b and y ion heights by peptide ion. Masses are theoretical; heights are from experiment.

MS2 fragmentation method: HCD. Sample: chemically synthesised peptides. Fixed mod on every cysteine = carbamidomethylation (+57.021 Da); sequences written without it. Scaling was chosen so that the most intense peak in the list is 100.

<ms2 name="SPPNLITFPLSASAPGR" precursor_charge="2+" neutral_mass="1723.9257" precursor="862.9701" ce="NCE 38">
<mz>175.119 185.092 232.140 282.145 329.193 396.188 400.230 487.262 509.272 558.299 622.356 645.331 758.416 819.454 855.468 1002.537 1103.584 1216.668 1329.753 1443.795 1540.848</mz>
<int>51 77 3 14 65 29 20 16 40 14 6 18 9 6 100 41 95 50 12 9 39</int>
<ion>"y(1)" "b(2)" "y(2)" "b(3)" "y(3)" "b(4)" "y(4)" "y(5)" "b(5)" "y(6)" "b(6)" "y(7)" "y(8)" "y(16)++" "y(9)" "y(10)" "y(11)" "y(12)" "y(13)" "y(14)" "y(15)"</ion>
</ms2>

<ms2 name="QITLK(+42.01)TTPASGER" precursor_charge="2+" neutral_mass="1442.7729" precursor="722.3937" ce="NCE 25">
<mz>175.119 242.150 343.198 361.183 448.215 456.282 494.757 519.252 551.299 601.822 616.305 626.387 658.364 717.353 727.435 818.400 828.483 988.506 1083.604 1101.590 1202.638</mz>
<int>3 28 13 6 6 13 16 3 10 24 67 14 3 43 6 100 4 55 1 24 68</int>
<ion>"y(1)" "b(2)" "b(3)" "y(3)" "y(4)" "b(4)" "y(9)++" "y(5)" "y(10)++" "y(11)++" "y(6)" "b(5)" "y(12)++" "y(7)" "b(6)" "y(8)" "b(7)" "y(9)" "b(10)" "y(10)" "y(11)"</ion>
</ms2>

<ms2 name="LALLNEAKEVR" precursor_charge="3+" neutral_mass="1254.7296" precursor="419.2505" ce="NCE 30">
<mz>175.119 185.128 274.187 298.213 301.685 366.206 403.230 411.297 427.261 479.769 531.325 536.311 602.362 731.405 845.448 958.532</mz>
<int>22 70 32 22 2 2 37 2 7 28 4 7 6 7 100 40</int>
<ion>"y(1)" "b(2)" "y(2)" "b(3)" "y(5)++" "y(6)++" "y(3)" "b(4)" "b(8)++" "y(8)++" "y(4)" "y(9)++" "y(5)" "y(6)" "y(7)" "y(8)"</ion>
</ms2>

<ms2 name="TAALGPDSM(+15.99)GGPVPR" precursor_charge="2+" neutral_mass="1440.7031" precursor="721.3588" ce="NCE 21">
<mz>173.092 175.119 244.129 272.172 357.213 414.235 468.293 514.745 525.314 543.256 582.336 599.798 626.314 635.316 670.835 713.346 729.371 816.403 860.382 917.403 931.430 974.425 1028.483 1085.504 1170.546 1198.589 1269.626</mz>
<int>8 2 52 50 40 35 3 17 3 40 7 68 5 67 4 3 4 8 4 1 1 3 74 100 30 10 3</int>
<ion>"b(2)" "y(1)" "b(3)" "y(2)" "b(4)" "b(5)" "y(4)" "y(10)++" "y(5)" "y(11)++" "y(6)" "y(12)++" "b(7)" "y(13)++" "y(14)++" "b(8)" "y(7)" "y(8)" "b(9)" "b(10)" "y(9)" "b(11)" "y(10)" "y(11)" "b(13)" "y(12)" "y(13)"</ion>
</ms2>

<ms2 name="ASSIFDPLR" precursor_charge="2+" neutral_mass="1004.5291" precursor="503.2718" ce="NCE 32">
<mz>159.076 175.119 246.108 324.179 359.193 385.256 500.283 647.351 760.435 847.467 934.499</mz>
<int>9 8 3 2 2 100 26 98 18 33 5</int>
<ion>"b(2)" "y(1)" "b(3)" "y(5)++" "b(4)" "y(3)" "y(4)" "y(5)" "y(6)" "y(7)" "y(8)"</ion>
</ms2>

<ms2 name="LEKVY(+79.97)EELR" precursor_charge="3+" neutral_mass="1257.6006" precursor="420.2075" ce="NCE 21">
<mz>175.119 235.652 243.134 288.203 357.167 371.229 395.163 417.246 421.688 444.697 470.297 486.210 508.744 546.288 573.266 713.327 789.318 842.370 888.386</mz>
<int>3 1 8 11 7 1 3 9 4 3 5 3 65 10 100 2 7 1 6</int>
<ion>"y(1)" "b(4)++" "b(2)" "y(2)" "b(5)++" "b(3)" "y(5)++" "y(3)" "b(6)++" "y(6)++" "b(4)" "b(7)++" "y(7)++" "y(4)" "y(8)++" "b(5)" "y(5)" "b(6)" "y(6)"</ion>
</ms2>

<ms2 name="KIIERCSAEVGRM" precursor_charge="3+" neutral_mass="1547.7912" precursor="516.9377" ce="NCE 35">
<mz>150.058 242.186 363.181 462.249 533.250 591.292 597.771 654.313 662.329 710.855 749.361 909.392</mz>
<int>2 3 4 9 8 4 14 100 3 67 2 2</int>
<ion>"y(1)" "b(2)" "y(3)" "y(4)" "y(9)++" "y(5)" "y(10)++" "y(11)++" "y(6)" "y(12)++" "y(7)" "y(8)"</ion>
</ms2>

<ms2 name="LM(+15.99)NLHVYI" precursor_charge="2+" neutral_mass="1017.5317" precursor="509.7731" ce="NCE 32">
<mz>132.102 261.127 295.165 313.160 362.694 375.170 444.226 453.231 488.254 531.293 625.313 644.377 724.381 758.420 887.444 905.455</mz>
<int>38 26 73 75 33 22 4 5 15 26 100 10 67 23 19 43</int>
<ion>"y(1)" "b(2)" "y(2)" "b(5)++" "b(6)++" "b(3)" "b(7)++" "y(7)++" "b(4)" "y(4)" "b(5)" "y(5)" "b(6)" "y(6)" "b(7)" "y(7)"</ion>
</ms2>